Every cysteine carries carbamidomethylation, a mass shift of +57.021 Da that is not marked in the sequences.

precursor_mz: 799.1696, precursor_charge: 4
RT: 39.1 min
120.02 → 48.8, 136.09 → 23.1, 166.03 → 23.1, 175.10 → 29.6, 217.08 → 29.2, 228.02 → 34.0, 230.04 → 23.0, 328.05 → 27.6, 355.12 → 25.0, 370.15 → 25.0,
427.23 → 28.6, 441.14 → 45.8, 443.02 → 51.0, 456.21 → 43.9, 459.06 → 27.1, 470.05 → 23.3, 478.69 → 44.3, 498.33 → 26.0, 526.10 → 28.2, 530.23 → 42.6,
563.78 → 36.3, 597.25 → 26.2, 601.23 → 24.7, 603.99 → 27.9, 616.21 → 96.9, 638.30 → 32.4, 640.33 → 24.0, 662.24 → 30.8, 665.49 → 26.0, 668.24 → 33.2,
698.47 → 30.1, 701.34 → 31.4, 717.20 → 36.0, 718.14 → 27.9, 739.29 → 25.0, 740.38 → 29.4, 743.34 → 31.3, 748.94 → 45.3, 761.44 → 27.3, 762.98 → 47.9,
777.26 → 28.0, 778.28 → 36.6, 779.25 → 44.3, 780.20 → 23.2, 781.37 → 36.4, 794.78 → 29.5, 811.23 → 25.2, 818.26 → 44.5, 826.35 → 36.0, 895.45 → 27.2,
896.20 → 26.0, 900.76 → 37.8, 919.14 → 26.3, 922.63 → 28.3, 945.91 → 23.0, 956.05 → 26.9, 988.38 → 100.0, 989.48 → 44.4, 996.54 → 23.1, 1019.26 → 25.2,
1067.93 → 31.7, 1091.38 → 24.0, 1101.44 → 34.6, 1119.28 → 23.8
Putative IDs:
1. SSAAAAAAAAAAAVAAAGGNVNAAAVALGLTTPTGGER - highly likely, 90%
Modified residues: none
Formula: C133H225N43O48
Matched intensity: 33%
Bonds covered: 11 of 37
From protein: Sex determination protein fruitless (fru, Q8IN81)
Protein positions: 290-327
Protein's organism: Drosophila melanogaster
Observed mass: 3192.649 Da
Residues the ladder does not order: S1-A6, A11-N20, V21-A27, G29-L30, P33-E37
Fragment assignments:
120.02 → 48.8 n/a, 136.09 → 23.1 n/a, 166.03 → 23.1 n/a, 175.10 → 29.6 y1, 217.08 → 29.2 n/a, 228.02 → 34.0 b3-H2O, 230.04 → 23.0 b6++, 328.05 → 27.6 n/a, 355.12 → 25.0 n/a, 370.15 → 25.0 b5-H2O,
427.23 → 28.6 n/a, 441.14 → 45.8 b6-H2O, 443.02 → 51.0 n/a, 456.21 → 43.9 n/a, 459.06 → 27.1 b6, 470.05 → 23.3 n/a, 478.69 → 44.3 n/a, 498.33 → 26.0 n/a, 526.10 → 28.2 n/a, 530.23 → 42.6 b7,
563.78 → 36.3 n/a, 597.25 → 26.2 n/a, 601.23 → 24.7 b8, 603.99 → 27.9 n/a, 616.21 → 96.9 y6, 638.30 → 32.4 n/a, 640.33 → 24.0 n/a, 662.24 → 30.8 n/a, 665.49 → 26.0 n/a, 668.24 → 33.2 n/a,
698.47 → 30.1 n/a, 701.34 → 31.4 n/a, 717.20 → 36.0 y7, 718.14 → 27.9 n/a, 739.29 → 25.0 n/a, 740.38 → 29.4 n/a, 743.34 → 31.3 b10, 748.94 → 45.3 b20++, 761.44 → 27.3 n/a, 762.98 → 47.9 n/a,
777.26 → 28.0 n/a, 778.28 → 36.6 n/a, 779.25 → 44.3 n/a, 780.20 → 23.2 n/a, 781.37 → 36.4 n/a, 794.78 → 29.5 precursor-H2O++++, 811.23 → 25.2 n/a, 818.26 → 44.5 y8, 826.35 → 36.0 n/a, 895.45 → 27.2 n/a,
896.20 → 26.0 n/a, 900.76 → 37.8 n/a, 919.14 → 26.3 n/a, 922.63 → 28.3 n/a, 945.91 → 23.0 n/a, 956.05 → 26.9 n/a, 988.38 → 100.0 y10, 989.48 → 44.4 y10 iso1, 996.54 → 23.1 n/a, 1019.26 → 25.2 n/a,
1067.93 → 31.7 n/a, 1091.38 → 24.0 n/a, 1101.44 → 34.6 y11, 1119.28 → 23.8 n/a

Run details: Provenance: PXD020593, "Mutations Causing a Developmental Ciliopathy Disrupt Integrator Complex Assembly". Species listed for the study: Drosophila melanogaster and Homo sapiens. The sample: strain: S2. The protein sample was treated with trypsin for digestion. Which instrument? Orbitrap Fusion. Fragment masses are of low resolution, good to about 0.5 m/z.